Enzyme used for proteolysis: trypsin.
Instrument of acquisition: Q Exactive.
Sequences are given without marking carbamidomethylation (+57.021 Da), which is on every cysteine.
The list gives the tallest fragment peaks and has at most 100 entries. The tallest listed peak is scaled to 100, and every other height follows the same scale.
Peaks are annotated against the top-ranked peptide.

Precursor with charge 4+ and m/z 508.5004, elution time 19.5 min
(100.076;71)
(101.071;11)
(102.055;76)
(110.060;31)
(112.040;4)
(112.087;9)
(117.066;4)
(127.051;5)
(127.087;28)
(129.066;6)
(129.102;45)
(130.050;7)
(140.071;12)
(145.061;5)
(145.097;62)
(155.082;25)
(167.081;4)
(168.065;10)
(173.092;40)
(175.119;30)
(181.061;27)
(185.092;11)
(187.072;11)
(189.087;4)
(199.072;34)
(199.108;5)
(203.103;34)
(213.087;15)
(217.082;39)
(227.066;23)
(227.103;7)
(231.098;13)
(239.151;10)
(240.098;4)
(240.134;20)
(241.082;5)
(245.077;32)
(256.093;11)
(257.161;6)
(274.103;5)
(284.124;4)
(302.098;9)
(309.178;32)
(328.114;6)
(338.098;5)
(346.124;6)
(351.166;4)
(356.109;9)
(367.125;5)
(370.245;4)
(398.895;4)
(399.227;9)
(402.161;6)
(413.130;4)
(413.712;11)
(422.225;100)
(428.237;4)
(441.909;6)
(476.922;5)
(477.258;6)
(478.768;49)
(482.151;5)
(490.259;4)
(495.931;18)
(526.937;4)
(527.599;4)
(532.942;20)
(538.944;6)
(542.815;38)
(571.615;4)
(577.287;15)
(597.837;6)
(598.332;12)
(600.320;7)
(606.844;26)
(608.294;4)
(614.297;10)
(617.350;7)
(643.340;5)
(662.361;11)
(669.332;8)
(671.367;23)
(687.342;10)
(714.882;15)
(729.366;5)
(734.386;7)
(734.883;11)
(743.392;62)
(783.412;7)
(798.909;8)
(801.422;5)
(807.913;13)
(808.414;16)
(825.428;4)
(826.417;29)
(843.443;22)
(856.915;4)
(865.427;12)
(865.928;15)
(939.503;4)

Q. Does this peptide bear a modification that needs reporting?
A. Modifications to report: none.

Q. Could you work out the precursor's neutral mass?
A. 2029.972 Da, from (m/z − 1.00728) × 4.

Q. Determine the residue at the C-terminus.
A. Arginine, symbol R.

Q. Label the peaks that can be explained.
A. 101.071 is imm. Q, 102.055 is imm. E, 112.087 is imm. R-NH3, 117.066 is int. GS-CO, 127.051 is int. GS-H2O, 145.061 is int. GS, 145.097 is a2, 155.082 is b2-H2O, 173.092 is b2, 175.119 is y1, 187.072 is int. EG, 189.087 is int. SE-CO, 199.072 is int. SE-H2O, 199.108 is int. PE-CO, 203.103 is int. TE-CO, 213.087 is int. TE-H2O, 217.082 is int. SE, 227.066 is int. ED-H2O, 227.103 is int. PE, 231.098 is int. TE, 245.077 is int. ED, 256.093 is int. EGS-H2O, 257.161 is int. QK, 274.103 is int. EGS, 284.124 is b3-H2O, 302.098 is int. DEG, 309.178 is y5²⁺, 328.114 is int. TED-H2O, 346.124 is int. TED, 370.245 is int. QKI, 402.161 is int. GSEQ, 413.712 is y7-NH3²⁺, 422.225 is y7²⁺, 428.237 is y3-NH3, 476.922 is y12³⁺, 477.258 is y12³⁺ M+1, 478.768 is y8²⁺, 495.931 is y13³⁺, 538.944 is y14³⁺, 542.815 is y9²⁺, 577.287 is y15³⁺, 597.837 is y10-H2O²⁺, 598.332 is y10-NH3²⁺, 600.320 is y5-NH3, 606.844 is y10²⁺, 617.350 is y5, 662.361 is y11-H2O²⁺, 669.332 is int. PEATNR, 671.367 is y11²⁺, 714.882 is y12²⁺, 729.366 is y6-NH3, 734.386 is y13-H2O²⁺, 734.883 is y13-NH3²⁺, 743.392 is y13²⁺, 798.909 is y14-H2O²⁺, 807.913 is y14²⁺, 808.414 is y14²⁺ M+1, 825.428 is y7-H2O, 826.417 is y7-NH3, 843.443 is y7, 856.915 is y15-NH3²⁺, 865.427 is y15²⁺, 865.928 is y15²⁺ M+1, 939.503 is y8-NH3

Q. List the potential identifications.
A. ATEDEGSEQKIPEATNRR
Assignment confidence: high